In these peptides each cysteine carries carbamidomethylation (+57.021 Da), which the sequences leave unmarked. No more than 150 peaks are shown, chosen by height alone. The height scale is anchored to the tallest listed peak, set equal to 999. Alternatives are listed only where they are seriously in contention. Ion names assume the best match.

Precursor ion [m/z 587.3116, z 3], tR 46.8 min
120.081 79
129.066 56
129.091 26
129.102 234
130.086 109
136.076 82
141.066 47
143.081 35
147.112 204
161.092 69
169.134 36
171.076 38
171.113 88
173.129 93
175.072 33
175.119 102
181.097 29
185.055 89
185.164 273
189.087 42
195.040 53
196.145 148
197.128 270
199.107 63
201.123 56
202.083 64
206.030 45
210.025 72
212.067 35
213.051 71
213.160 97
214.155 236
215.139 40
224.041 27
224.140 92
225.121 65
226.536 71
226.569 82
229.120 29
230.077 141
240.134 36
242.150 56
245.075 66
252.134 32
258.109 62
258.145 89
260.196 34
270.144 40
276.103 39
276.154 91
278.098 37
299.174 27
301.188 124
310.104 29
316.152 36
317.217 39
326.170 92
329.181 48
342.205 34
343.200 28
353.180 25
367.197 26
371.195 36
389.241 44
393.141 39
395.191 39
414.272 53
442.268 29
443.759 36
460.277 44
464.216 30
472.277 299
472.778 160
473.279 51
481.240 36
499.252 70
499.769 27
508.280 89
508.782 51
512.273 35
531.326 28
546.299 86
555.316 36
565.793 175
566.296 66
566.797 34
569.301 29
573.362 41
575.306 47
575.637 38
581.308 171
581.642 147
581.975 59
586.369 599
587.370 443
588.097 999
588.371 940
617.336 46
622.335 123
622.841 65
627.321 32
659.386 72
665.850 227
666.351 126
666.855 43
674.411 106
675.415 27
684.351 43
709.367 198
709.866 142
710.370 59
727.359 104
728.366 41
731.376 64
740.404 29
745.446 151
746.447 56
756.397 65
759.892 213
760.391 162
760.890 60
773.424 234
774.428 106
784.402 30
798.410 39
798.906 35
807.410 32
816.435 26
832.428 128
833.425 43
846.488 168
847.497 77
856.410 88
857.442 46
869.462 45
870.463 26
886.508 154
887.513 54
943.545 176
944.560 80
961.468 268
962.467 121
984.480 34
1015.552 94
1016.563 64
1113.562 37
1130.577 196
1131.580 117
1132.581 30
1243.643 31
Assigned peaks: 147.112 (y(1) +K), 276.154 (y(2) +E), 531.326 (y(4) +RV), 659.386 (y(5) +Q), 773.424 (y(6) +N), 886.508 (y(7) +L), 443.759 (y(7)++), 1015.552 (y(8) +E), 508.280 (y(8)++), 1130.577 (y(9) +D), 565.793 (y(9)++), 622.335 (y(10)++ +I), 665.850 (y(11)++ +S), 709.367 (y(12)++ +S), 759.892 (y(13)++ +T), 816.435 (y(14)++ +L), 242.150 (b(2) +QL), 343.200 (b(3) +T), 807.410 (b(14)++), 129.102 (y(1)-H2O), 130.086 (y(1)-NH3), 258.145 (y(2)-H2O), 756.397 (y(6)-NH3), 499.769 (y(8)-NH3++), 1113.562 (y(9)-NH3), 224.140 (b(2)-H2O), 225.121 (b(2)-NH3), 326.170 (b(3)-NH3), 499.252 (b(5)-H2O), 727.359 (b(7)-H2O), 856.410 (b(8)-H2O), 684.351 (b(12)-H2O++), 798.410 (b(14)-H2O++), 214.155 (a(2)), 581.308 (p-H2O+++), 316.152 (SID internal), 508.782 (y(8)++ isotope), 566.296 (y(9)++ isotope), 566.797 (y(9)++ 2nd isotope), 581.642 (p-H2O+++ isotope), 581.975 (p-H2O+++ 2nd isotope), 622.841 (y(10)++ isotope), 666.351 (y(11)++ isotope), 666.855 (y(11)++ 2nd isotope), 709.866 (y(12)++ isotope), 710.370 (y(12)++ 2nd isotope), 728.366 (b(7)-H2O isotope), 760.391 (y(13)++ isotope), 760.890 (y(13)++ 2nd isotope), 774.428 (y(6) isotope), 798.906 (b(14)-H2O++ isotope), 887.513 (y(7) isotope), 1016.563 (y(8) isotope), 1131.580 (y(9) isotope), 1132.581 (y(9) 2nd isotope)
Best hit: QLTSSIDELNQRVEK
Confidence: 99%
PTMs: none
Chemical formula: C73H126N22O28
Precursor error: +1.0 ppm
Share of listed intensity explained: 37%
Backbone bonds with an ion: 13 of 14
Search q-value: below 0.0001
Protein's organism: Fervidobacterium pennivorans
Neutral mass: 1758.913 Da
Order taken from the database: R12-V13

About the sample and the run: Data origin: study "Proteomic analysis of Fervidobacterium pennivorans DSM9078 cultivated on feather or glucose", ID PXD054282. Sample species: Fervidobacterium pennivorans DSM 9078. Sample details: strain: DSM 9078; genome: CP003260. The digestion used trypsin. Tandem mass spectra were obtained on Orbitrap Exploris 480.